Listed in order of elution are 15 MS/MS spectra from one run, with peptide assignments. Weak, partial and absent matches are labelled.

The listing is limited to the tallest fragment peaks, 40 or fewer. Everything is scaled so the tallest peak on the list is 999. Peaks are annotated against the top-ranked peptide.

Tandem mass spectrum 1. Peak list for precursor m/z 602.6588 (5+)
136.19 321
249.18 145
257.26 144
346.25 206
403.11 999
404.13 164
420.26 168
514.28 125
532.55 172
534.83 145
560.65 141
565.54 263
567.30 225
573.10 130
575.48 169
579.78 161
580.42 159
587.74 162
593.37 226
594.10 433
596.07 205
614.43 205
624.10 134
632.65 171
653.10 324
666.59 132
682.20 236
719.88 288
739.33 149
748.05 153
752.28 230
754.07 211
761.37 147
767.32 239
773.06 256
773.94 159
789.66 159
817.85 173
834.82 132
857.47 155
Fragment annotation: nothing assigned
Match: no peptide assigned

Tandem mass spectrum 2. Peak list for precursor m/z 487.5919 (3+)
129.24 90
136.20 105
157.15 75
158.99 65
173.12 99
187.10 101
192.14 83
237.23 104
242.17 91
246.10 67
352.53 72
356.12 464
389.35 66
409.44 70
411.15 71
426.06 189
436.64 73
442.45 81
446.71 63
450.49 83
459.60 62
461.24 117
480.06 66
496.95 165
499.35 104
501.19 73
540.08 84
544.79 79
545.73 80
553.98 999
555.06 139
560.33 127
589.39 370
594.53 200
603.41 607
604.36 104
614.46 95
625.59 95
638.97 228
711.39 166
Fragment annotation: nothing assigned
Match: not identified

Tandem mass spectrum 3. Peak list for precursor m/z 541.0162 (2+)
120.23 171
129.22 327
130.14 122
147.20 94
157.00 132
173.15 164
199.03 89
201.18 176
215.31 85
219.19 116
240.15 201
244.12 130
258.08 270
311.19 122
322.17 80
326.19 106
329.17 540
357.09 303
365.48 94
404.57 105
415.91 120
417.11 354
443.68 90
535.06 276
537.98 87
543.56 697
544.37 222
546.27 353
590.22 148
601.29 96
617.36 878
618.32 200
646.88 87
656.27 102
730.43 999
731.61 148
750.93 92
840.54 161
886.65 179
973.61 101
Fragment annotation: nothing assigned
Match: no peptide assigned

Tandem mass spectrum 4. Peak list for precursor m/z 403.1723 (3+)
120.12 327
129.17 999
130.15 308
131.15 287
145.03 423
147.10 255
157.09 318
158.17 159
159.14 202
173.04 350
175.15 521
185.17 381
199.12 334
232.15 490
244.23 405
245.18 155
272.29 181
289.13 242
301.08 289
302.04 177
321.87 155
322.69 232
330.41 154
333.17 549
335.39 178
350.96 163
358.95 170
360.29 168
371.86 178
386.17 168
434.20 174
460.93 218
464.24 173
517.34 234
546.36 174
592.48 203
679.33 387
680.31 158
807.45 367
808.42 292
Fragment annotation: 175.15 = y1 +R | 592.48 = y5 | 517.34 = b10^2+ | 157.09 = y1-H2O | 289.13 = y2-NH3 | 159.14 = a2
Match: DADEQGTQGMR
Confidence in the match: very low

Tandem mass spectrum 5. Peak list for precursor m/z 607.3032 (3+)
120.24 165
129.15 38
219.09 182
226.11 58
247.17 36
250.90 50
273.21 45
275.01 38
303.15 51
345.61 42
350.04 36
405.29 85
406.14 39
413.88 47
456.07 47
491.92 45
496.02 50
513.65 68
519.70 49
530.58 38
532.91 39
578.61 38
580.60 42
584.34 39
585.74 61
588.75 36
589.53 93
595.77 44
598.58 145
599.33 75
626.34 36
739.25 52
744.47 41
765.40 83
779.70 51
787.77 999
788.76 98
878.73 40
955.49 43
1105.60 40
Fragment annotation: 303.15 = y5^2+ | 765.40 = y6 +C[Carbamidomethyl] | 496.02 = y8^2+ +PQ | 787.77 = y13^2+ | 247.17 = b2 +FV | 584.34 = b5-NH3 | 599.33 = b10-H2O^2+ | 219.09 = a2 | 120.24 = imm(F)
Match: FVPTRDNPQC[Carbamidomethyl]PIGYR
Confidence in the match: low

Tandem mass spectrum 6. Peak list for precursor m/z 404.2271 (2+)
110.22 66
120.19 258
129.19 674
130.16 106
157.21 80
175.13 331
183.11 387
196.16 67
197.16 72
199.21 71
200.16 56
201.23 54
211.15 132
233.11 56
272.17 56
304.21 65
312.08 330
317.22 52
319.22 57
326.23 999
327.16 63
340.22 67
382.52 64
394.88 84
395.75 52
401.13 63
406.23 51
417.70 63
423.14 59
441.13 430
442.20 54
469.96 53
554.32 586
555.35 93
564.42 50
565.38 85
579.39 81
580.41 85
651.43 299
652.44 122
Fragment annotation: nothing assigned
Match: unidentified

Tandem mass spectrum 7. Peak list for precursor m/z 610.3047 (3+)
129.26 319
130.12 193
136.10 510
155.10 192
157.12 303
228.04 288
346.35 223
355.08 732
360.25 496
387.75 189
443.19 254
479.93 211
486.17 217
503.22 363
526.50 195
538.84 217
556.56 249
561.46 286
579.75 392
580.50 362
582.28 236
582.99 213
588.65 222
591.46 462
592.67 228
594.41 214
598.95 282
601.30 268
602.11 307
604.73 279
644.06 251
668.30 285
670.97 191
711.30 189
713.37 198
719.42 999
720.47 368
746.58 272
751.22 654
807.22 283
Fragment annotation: nothing assigned
Match: no peptide assigned

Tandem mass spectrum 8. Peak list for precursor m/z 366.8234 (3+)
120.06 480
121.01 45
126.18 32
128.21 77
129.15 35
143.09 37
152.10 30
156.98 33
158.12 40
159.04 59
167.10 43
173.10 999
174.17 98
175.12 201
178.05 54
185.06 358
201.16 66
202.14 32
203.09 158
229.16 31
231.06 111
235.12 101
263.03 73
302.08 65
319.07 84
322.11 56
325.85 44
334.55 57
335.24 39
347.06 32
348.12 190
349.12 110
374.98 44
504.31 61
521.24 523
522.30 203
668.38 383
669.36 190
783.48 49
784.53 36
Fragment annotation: 175.12 = y1 +R | 348.12 = y6^2+ | 203.09 = b2 +TT | 158.12 = y1-NH3 | 229.16 = y2-NH3 | 185.06 = b2-H2O
Match: TTMAM[Oxidation]DDAAR
Confidence in the match: very low

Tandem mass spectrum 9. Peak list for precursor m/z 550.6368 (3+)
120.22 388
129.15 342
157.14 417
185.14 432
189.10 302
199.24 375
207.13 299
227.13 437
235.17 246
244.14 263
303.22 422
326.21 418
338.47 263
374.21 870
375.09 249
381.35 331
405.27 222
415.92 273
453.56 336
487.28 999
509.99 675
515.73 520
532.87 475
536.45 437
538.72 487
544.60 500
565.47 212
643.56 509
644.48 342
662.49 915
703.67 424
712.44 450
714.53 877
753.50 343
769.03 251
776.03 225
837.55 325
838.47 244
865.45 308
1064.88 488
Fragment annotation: nothing assigned
Match: none found

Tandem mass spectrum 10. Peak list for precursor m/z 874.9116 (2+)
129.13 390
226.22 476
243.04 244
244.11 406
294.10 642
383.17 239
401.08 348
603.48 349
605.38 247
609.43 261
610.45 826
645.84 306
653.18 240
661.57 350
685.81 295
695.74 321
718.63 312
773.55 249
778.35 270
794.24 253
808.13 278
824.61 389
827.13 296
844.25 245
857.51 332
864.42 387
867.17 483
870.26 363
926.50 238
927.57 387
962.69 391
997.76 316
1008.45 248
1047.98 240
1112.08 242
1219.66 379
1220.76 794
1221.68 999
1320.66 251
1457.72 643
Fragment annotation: nothing assigned
Match: not identified

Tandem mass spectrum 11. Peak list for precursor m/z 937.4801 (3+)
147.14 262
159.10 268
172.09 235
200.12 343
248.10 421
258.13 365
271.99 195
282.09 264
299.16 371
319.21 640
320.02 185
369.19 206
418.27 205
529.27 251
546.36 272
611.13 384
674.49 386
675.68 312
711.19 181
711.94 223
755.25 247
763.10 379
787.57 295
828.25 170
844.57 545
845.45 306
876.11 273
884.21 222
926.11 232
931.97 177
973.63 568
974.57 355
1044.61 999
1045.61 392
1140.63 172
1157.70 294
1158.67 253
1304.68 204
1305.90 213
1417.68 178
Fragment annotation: 147.14 = y1 +K | 248.10 = y2 +T | 319.21 = y3 +A | 418.27 = y4 +V | 546.36 = y5 +Q | 674.49 = y6 +Q | 787.57 = y7 +L | 844.57 = y8 +G | 973.63 = y9 +E | 1044.61 = y10 +A | 1157.70 = y11 +L | 200.12 = b2 +QA | 299.16 = b3 +V | 258.13 = b5^2+ +SE | 611.13 = b11^2+ | 763.10 = b14^2+ +FAS | 884.21 = b16^2+ +QL | 529.27 = y5-NH3 | 1140.63 = y11-NH3 | 282.09 = b3-NH3 | 369.19 = b4-NH3 | 172.09 = a2 | 711.19 = b13-H2O^2+ or b13-NH3^2+ | 845.45 = y8 13C | 974.57 = y9 13C | 1045.61 = y10 13C | 1158.67 = y11 13C
Match: QAVSEIYKGDEFASQLAEGLQQVATK
Confidence in the match: high
Modifications: none
Chemical formula: C123H196N32O43
Order taken from the database: Q1-A2, S4-E5, I6-E11, F12-S14

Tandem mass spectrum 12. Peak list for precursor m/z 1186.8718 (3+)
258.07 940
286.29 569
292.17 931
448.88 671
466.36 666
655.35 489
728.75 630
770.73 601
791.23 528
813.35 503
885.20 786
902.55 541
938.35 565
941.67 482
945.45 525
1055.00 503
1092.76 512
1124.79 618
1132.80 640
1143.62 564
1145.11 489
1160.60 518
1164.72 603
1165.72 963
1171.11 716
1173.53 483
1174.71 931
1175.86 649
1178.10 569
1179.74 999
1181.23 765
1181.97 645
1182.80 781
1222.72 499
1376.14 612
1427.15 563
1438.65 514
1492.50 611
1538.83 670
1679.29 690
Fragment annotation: 466.36 = y4 | 938.35 = y8 | 1164.72 = y10 +IL | 1538.83 = y13 +NEM | 885.20 = y22^3+ | 286.29 = b2 +WV | 1132.80 = b18^2+ | 258.07 = a2 | 1181.23 = precursor-H2O^3+
Match: WVYQMTPHDEWDFDGINEMILTDQKFDGK
Confidence in the match: fairly high
Modifications: none
Chemical formula: C161H228N38O50S2
Order taken from the database: W1-V2, Y3-P7, H8-I16, N17-E18, T22-K25, F26-K29

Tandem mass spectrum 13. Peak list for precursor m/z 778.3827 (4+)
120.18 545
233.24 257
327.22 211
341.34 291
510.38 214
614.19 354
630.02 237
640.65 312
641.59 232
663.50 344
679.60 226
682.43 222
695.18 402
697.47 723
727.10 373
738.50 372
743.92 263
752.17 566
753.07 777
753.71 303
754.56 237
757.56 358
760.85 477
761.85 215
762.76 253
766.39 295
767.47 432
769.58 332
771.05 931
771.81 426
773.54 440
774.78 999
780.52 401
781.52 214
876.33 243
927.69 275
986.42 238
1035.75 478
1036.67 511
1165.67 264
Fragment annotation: nothing assigned
Match: no confident match

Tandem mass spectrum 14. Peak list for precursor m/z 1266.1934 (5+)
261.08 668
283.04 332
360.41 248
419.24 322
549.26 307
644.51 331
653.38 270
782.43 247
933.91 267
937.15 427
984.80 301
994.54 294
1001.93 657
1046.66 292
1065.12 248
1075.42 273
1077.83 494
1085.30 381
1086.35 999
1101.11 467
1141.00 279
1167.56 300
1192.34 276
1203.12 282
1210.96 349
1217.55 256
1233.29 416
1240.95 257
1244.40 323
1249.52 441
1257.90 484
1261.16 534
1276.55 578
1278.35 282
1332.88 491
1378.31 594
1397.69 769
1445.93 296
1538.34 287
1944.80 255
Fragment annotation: nothing assigned
Match: no reliable match

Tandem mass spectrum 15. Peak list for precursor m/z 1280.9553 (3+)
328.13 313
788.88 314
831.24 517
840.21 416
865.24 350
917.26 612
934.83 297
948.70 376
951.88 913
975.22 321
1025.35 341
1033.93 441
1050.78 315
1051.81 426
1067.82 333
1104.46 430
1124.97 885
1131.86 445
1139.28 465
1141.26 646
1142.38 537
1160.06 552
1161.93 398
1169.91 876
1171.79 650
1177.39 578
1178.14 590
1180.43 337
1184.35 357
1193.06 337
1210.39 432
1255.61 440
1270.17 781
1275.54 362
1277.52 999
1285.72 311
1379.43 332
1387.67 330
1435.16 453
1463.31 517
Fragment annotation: 934.83 = y8 | 951.88 = y17^2+ | 1435.16 = y25^2+ | 1463.31 = y26^2+ +G | 1210.39 = y32^3+ | 328.13 = b3 +LVD | 1387.67 = b12 | 1104.46 = b19^2+
Match: LVDTMIKDGLWDAFNGYHMGQTAENVAQAFQLTR
Confidence in the match: fairly high
Modifications: none
Chemical formula: C170H258N46O52S2
Order taken from the database: L1-V2, T4-D8, L10-D12, A13-Y17, H18-M19, G20-V26, A27-R34

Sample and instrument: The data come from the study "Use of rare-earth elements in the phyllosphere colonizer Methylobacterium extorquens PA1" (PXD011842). In terms of species, the sample is from Methylorubrum extorquens PA1. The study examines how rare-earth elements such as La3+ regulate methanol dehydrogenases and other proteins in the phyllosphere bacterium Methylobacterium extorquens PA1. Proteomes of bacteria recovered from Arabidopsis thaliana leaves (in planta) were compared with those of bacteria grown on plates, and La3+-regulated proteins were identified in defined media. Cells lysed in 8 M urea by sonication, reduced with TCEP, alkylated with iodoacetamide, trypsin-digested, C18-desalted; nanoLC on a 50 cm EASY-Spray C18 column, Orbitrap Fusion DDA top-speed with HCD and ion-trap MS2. Digestion was done with trypsin. Instrument: Orbitrap Fusion, HCD. Fragment tolerance: 0.5 m/z.